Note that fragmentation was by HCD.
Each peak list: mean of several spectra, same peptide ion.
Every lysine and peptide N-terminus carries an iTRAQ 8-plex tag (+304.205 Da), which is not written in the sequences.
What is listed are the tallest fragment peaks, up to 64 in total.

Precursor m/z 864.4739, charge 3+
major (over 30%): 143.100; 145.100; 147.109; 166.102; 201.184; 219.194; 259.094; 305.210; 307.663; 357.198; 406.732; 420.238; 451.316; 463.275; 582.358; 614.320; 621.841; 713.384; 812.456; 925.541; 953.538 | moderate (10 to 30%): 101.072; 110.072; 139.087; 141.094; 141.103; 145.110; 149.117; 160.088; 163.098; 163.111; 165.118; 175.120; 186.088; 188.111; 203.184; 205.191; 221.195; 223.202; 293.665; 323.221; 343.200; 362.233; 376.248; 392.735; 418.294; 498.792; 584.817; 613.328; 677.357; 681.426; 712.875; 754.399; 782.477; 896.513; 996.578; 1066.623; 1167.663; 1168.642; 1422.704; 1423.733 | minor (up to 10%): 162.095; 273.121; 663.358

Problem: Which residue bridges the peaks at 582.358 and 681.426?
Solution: The gap comes to 99.068. The residue that fits is valine (V), residue mass 99.068.

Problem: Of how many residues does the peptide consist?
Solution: Residues: 20.

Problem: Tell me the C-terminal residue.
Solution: K, that is, lysine.

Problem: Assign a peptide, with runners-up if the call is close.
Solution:
* N(deam)GHVVIAGDGQATLGNTVMK, probability 99%

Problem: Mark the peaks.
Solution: imm. Q at 101.072 | imm. H at 110.072 | int(GQ) at 186.088 | int(GNT) at 273.121 | tag ion at 305.210 | b3²⁺ at 307.663 | int(ATLG) at 343.200 | b4²⁺ at 357.198 | b5²⁺ at 406.732 | b1 at 420.238 | y1 at 451.316 | b6²⁺ at 463.275 | b7²⁺ at 498.792 | y2 at 582.358 | b9²⁺ at 584.817 | b10²⁺ at 613.328 | b3 at 614.320 | b11²⁺ at 677.357 | y3 at 681.426 | b12²⁺ at 712.875 | b4 at 713.384 | b13-H2O²⁺ at 754.399 | y4 at 782.477 | b5 at 812.456 | y5 at 896.513 | b6 at 925.541 | y6 at 953.538 | b7 at 996.578 | y7 at 1066.623 | y8 at 1167.663

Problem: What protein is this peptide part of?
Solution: ATP-dependent protease subunit HslV (hslV, P0A7B8), residues 10 to 29.

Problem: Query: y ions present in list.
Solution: y1, y2, y3, y4, y5, y6, y7 and y8.